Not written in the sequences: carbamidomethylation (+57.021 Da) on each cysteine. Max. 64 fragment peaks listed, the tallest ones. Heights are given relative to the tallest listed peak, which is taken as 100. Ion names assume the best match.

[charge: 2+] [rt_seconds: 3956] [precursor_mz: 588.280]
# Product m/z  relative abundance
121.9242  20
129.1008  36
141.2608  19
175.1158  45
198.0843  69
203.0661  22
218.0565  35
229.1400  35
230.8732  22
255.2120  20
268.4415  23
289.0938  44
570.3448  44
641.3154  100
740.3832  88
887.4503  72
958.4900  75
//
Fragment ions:
175.1158  y_1
218.0565  b_2
289.0938  b_3
641.3154  y_5
740.3832  y_6
887.4503  y_7
958.4900  y_8
Proposed peptide: GCAFVTYTTR, 99%
Chemical formula: C51H78N14O16S
Intensity explained: 60%
Cleavages seen: 5 of 9
Order not shown by the fragments: G1-C2, T6-T9

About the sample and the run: RNA-centric pull-down of plant proteins with RNA fragment baits; proteomic LC-MS/MS on an Orbitrap Exploris 480. The proteins were cleaved with trypsin. Fragmentation by HCD; spectra measured on Orbitrap Exploris 480.